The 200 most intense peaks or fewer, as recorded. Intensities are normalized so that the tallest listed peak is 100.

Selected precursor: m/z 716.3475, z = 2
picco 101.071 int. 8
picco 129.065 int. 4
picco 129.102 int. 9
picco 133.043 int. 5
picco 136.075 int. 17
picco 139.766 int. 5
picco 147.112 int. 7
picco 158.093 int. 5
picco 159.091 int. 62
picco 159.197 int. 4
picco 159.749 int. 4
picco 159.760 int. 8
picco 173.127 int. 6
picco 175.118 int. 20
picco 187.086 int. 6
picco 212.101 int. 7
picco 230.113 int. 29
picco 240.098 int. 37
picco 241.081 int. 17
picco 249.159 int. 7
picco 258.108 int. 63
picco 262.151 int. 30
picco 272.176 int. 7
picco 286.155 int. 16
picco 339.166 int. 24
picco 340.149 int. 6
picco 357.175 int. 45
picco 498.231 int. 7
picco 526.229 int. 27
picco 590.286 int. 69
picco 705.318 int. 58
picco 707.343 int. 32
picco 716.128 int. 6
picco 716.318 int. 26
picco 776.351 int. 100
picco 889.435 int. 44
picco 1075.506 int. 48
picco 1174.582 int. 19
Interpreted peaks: 101.071 a1, 129.065 internal GA, 158.093 y1-NH3, 159.091 immonium W, 175.118 y1, 230.113 a2, 240.098 b2-H2O, 241.081 b2-NH3, 258.108 b2, 262.151 y2, 286.155 internal VW, 339.166 b3-H2O, 340.149 b3-NH3, 357.175 b3, 526.229 b4-NH3, 590.286 y6, 705.318 y7, 707.343 precursor-H2O++, 776.351 y8, 889.435 y9, 1075.506 y10, 1174.582 y11
Likeliest peptide: QEVWLAN[Deamidated]GAAESR - 99%
Mods: deamidation on N7 | Chemical formula: C61H94N18O22 | Mass error: +1.0 ppm | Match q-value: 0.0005 | Protein: Ribonuclease T2 (RNASET2, O00584) | Protein positions: 224-236 | Taxon: Homo sapiens | Stretches of unproven order: Q1-E2, G8-E11

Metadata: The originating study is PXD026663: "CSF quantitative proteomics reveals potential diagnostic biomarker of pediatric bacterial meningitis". This one is from Homo sapiens. Sample details: material: cerebrospinal fluid. enzyme=trypsin. Tandem mass spectra were obtained on Q Exactive. Where isotope peaks gave a fragment's charge, it was converted to its singly charged m/z.